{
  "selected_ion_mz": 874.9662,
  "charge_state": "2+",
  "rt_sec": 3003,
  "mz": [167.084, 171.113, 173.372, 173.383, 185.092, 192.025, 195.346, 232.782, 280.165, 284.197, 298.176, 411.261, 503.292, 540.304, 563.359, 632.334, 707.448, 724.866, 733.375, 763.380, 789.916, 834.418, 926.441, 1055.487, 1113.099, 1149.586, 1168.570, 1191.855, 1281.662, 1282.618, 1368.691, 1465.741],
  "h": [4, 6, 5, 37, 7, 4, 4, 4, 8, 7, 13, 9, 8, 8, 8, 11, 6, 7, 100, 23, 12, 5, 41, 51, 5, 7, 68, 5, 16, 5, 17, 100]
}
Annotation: 167.08: PS-H2O internal, 171.11: b2+, 185.09: PS internal, 280.17: LPS-H2O internal, 284.20: b3+, 298.18: LPS internal, 411.26: LLPS internal, 503.29: y5+, 540.30: PSILE internal, 563.36: b6-H2O+, 632.33: y6+, 724.87: y13-NH3++, 733.38: y13++, 763.38: y7+, 789.92: y14++, 926.44: y8+, 1055.49: y9+, 1168.57: y10+, 1281.66: y11+, 1368.69: y12+, 1465.74: y13+
What it could be: {"GLLPSILEYMEASGLR": "99%"}
PTMs: none | Precursor error: -0.0 ppm | Explained intensity: 86% | Cleavages seen: 10 of 15 | Protein: Putative FAD-linked oxidoreductase (FEAC_13410, A0A0D8FV77) | Protein's organism: Ferrimicrobium acidiphilum | Precursor neutral mass: 1747.918 Da

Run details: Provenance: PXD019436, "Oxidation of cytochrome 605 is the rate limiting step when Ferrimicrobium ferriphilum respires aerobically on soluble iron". The sample material stems from Ferrimicrobium acidiphilum DSM 19497. Proteins were digested with trypsin. Fragmentation by HCD; spectra measured on Orbitrap Fusion.